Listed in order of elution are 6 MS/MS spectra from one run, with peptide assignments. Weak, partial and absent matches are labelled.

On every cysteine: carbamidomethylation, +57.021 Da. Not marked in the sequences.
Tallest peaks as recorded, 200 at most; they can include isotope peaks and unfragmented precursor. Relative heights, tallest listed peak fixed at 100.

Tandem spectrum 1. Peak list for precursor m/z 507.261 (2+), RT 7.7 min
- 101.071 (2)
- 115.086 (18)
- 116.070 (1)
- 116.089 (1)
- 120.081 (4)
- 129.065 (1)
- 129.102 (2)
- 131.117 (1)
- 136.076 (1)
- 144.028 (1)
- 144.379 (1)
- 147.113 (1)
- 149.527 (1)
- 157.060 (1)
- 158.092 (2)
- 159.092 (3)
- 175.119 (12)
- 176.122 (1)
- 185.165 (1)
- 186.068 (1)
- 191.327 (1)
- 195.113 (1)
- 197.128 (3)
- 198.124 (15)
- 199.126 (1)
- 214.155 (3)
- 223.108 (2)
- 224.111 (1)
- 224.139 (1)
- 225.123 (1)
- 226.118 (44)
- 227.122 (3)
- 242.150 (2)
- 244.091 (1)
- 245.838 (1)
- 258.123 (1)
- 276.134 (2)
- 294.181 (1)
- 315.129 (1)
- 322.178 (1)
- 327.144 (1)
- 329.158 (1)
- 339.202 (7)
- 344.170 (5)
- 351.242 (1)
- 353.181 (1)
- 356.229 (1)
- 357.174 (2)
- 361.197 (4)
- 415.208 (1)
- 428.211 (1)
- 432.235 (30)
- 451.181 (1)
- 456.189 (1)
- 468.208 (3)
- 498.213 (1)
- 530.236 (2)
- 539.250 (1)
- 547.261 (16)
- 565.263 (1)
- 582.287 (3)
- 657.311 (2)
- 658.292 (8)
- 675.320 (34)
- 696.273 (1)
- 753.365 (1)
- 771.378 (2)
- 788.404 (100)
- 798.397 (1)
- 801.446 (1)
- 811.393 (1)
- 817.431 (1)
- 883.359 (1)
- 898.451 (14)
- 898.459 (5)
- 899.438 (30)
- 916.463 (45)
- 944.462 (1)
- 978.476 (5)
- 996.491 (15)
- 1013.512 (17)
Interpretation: no peptide assigned

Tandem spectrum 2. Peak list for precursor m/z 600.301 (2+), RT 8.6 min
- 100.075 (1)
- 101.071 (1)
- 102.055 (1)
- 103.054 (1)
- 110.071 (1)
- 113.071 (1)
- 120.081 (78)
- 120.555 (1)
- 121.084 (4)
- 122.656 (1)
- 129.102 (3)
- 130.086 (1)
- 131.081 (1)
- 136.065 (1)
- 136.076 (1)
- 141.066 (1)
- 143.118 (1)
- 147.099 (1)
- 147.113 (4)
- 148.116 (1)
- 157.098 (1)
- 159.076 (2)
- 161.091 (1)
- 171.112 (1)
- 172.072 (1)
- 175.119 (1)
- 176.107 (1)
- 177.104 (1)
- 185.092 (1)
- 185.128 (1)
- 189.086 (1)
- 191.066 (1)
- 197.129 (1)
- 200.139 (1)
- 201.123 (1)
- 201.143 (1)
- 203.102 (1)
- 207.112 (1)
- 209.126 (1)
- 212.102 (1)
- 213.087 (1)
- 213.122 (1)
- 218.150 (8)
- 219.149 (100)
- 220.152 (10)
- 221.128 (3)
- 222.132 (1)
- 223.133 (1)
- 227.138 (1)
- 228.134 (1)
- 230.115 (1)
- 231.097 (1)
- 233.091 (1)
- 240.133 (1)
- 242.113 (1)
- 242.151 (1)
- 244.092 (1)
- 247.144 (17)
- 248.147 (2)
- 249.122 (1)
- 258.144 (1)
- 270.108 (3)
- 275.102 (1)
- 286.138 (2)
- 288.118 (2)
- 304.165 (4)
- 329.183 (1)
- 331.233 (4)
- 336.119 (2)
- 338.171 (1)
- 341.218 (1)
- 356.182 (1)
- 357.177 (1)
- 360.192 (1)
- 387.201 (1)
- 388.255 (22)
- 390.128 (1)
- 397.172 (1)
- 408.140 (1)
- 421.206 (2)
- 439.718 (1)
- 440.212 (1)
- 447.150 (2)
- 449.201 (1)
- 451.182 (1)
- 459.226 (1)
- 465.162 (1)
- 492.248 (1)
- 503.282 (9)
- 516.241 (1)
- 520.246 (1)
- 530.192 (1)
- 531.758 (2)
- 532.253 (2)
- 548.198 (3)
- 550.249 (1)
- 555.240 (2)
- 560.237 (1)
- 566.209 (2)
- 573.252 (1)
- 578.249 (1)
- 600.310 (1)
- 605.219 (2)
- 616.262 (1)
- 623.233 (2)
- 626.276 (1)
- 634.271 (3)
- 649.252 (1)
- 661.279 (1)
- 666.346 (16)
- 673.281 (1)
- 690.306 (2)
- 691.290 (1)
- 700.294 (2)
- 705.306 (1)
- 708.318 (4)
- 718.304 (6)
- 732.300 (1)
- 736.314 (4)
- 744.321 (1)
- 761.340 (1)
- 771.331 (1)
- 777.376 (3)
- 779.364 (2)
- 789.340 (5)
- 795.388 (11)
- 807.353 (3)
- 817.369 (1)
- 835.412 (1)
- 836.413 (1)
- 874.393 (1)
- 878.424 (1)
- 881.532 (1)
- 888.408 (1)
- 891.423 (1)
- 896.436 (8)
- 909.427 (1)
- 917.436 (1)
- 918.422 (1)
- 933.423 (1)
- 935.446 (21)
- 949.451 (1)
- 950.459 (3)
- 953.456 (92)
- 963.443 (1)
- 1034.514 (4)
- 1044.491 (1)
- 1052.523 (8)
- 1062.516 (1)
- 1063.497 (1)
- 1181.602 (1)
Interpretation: unidentified

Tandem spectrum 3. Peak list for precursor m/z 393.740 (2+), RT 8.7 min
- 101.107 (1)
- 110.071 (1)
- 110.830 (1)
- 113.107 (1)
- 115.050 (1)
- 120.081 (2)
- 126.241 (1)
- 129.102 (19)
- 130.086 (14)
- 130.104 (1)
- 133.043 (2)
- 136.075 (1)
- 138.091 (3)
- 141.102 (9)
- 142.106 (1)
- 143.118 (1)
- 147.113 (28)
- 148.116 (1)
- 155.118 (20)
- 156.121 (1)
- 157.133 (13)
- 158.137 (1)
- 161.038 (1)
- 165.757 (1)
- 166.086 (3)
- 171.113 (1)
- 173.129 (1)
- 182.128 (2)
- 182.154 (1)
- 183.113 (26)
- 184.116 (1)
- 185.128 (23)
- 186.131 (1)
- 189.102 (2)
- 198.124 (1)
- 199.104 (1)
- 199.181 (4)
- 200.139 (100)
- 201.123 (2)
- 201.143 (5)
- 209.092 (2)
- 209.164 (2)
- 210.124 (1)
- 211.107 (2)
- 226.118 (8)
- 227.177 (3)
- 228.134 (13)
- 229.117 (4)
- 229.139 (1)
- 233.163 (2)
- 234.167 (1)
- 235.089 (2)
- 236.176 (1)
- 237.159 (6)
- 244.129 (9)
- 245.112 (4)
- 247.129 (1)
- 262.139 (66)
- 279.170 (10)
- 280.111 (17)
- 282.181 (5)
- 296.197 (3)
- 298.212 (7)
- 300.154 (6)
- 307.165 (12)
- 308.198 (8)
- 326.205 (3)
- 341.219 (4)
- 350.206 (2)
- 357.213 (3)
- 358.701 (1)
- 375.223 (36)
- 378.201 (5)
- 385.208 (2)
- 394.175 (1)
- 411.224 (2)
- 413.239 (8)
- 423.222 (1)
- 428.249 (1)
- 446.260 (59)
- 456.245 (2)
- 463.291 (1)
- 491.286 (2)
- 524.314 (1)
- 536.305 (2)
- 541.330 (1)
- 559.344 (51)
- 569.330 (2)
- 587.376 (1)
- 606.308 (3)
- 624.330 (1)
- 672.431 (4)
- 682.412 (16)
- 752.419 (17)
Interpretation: NLLALDK (0.95)
Molecular formula: C35H63N9O11
Theoretical neutral mass: 785.4647 Da
Matched peaks: {"101.107": "immonium K", "129.102": "y1-H2O", "130.086": "y1-NH3", "130.104": "y1-H2O 13C", "147.113": "y1", "148.116": "y1 13C", "157.133": "internal LA-CO", "158.137": "internal LA-CO 13C", "185.128": "internal LA", "186.131": "internal LA 13C", "199.181": "internal LL-CO", "200.139": "a2", "201.123": "internal LD-CO", "201.143": "a2 13C", "210.124": "b2-H2O", "211.107": "b2-NH3", "227.177": "internal LL", "228.134": "b2", "229.117": "internal LD", "229.139": "b2 13C", "244.129": "y2-H2O", "245.112": "y2-NH3", "262.139": "y2", "298.212": "internal LLA", "300.154": "internal ALD", "341.219": "b3", "357.213": "y3-H2O", "375.223": "y3", "413.239": "internal LALD", "428.249": "y4-H2O", "446.260": "y4", "541.330": "y5-H2O", "559.344": "y5", "672.431": "y6"}

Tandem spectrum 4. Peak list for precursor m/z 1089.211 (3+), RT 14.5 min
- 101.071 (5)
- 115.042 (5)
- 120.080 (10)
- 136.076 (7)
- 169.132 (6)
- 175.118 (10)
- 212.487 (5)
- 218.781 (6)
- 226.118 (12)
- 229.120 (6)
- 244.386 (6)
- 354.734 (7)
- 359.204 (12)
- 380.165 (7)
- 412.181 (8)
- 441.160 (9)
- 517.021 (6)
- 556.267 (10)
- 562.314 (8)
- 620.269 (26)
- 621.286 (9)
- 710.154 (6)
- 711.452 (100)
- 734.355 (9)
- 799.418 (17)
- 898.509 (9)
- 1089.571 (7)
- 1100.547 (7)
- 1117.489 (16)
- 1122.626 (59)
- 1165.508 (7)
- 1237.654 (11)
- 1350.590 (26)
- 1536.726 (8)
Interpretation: none found

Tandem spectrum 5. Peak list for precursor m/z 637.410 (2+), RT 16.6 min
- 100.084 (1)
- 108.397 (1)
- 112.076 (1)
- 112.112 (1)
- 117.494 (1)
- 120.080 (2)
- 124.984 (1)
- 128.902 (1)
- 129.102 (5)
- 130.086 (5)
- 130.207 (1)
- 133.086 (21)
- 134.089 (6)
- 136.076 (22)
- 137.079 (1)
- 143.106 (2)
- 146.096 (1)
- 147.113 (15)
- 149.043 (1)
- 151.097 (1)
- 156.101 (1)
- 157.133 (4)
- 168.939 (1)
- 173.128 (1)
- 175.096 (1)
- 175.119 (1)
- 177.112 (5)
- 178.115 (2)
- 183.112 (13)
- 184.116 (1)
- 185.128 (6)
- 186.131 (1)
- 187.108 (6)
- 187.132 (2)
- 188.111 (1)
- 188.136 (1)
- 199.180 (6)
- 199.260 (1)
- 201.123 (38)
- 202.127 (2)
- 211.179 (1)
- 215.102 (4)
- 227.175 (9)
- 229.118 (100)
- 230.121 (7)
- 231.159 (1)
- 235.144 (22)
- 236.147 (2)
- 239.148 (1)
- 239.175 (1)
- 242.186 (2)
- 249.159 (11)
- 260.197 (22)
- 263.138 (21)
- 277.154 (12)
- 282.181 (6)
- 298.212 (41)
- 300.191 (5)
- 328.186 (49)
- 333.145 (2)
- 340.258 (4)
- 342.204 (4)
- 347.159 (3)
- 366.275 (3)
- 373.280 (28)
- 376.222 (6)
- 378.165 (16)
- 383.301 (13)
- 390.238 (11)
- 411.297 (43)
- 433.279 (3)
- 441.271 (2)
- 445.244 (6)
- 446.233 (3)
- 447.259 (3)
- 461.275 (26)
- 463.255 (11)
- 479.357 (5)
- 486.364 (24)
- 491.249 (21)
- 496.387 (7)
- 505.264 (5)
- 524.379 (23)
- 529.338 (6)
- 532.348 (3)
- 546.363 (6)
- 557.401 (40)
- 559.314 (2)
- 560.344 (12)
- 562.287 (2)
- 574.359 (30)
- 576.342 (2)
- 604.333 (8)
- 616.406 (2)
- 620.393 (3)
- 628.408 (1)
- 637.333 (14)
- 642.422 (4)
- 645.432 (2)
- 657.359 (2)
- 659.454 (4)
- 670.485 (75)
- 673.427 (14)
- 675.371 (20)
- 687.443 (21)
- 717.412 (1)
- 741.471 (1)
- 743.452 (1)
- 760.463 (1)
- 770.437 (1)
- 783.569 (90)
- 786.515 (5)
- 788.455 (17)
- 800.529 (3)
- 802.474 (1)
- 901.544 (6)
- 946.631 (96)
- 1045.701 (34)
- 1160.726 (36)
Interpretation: no reliable match

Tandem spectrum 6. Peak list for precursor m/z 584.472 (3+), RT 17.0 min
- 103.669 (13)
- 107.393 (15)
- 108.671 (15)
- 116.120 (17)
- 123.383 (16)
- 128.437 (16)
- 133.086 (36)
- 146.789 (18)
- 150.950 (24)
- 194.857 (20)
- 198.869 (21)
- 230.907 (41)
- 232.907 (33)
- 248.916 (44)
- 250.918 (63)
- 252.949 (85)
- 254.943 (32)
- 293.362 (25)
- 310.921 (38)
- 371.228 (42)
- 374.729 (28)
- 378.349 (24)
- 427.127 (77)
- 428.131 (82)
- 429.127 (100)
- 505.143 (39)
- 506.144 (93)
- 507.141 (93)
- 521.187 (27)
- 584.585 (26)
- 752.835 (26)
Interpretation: unidentified

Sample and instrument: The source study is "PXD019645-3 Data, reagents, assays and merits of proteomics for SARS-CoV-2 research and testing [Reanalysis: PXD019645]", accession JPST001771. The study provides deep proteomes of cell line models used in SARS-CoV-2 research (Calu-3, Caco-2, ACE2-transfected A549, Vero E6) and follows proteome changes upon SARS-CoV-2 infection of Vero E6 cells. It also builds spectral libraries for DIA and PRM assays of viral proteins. Experimental condition: material: cells. Peptides were produced with trypsin as the protease. Acquisition instrument: Orbitrap Fusion Lumos.